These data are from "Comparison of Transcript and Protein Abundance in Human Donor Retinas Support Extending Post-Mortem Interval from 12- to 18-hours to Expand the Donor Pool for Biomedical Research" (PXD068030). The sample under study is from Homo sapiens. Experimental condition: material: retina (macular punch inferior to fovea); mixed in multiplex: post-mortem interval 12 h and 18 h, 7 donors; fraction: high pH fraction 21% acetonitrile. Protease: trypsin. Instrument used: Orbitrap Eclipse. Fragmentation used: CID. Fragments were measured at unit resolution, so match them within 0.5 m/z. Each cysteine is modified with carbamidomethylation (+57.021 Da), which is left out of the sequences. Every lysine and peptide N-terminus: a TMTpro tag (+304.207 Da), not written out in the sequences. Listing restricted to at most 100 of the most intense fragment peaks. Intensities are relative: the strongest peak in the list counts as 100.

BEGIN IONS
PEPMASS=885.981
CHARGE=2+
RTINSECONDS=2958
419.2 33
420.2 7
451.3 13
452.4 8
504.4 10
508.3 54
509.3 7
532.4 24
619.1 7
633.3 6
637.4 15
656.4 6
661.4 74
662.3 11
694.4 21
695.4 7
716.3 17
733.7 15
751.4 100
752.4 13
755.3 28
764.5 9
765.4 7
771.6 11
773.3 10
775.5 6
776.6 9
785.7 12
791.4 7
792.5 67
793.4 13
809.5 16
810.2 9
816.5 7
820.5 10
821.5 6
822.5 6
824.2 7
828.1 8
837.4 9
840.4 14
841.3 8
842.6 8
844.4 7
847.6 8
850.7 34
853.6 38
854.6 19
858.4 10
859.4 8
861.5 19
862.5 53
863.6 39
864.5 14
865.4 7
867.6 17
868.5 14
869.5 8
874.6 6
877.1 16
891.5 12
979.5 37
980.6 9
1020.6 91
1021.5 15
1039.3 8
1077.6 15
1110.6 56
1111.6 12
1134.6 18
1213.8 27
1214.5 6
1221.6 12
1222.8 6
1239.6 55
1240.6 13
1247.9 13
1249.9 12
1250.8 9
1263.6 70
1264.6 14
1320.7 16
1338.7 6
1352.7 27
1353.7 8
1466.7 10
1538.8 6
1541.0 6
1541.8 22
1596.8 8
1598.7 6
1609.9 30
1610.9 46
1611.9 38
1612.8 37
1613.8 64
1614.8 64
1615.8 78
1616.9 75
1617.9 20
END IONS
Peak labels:
451.3 → y1
508.3 → y2
637.4 → y3
694.4 → y4
751.4 → y5
979.5 → y7
1110.6 → y8
1239.6 → y9
1352.7 → y10
419.2 → b1
532.4 → b2
661.4 → b3
792.5 → b4
891.5 → b5
1020.6 → b6
1077.6 → b7
1134.6 → b8
1263.6 → b9
1320.7 → b10
1221.6 → y9-H2O
775.5 → b4-NH3
874.6 → b5-NH3
504.4 → a2
633.3 → a3
764.5 → a4
877.1 → precursor-H2O++
420.2 → b1 isotope
509.3 → y2 isotope
662.3 → b3 isotope
695.4 → y4 isotope
752.4 → y5 isotope
793.4 → b4 isotope
980.6 → y7 isotope
1021.5 → b6 isotope
1111.6 → y8 isotope
1222.8 → y9-H2O isotope
1240.6 → y9 isotope
1264.6 → b9 isotope
1353.7 → y10 isotope
Assignment: NIEMVEGGEGK - 99%
Modified residues: only the fixed ones; Calculated mass: 1769.9479 Da; Matched intensity: 47%; Source protein: Hexokinase HKDC1 (HKDC1, Q2TB90); Protein positions: 691-701; Organism: Homo sapiens; Measured neutral mass: 1769.947 Da; Order not shown by the fragments: none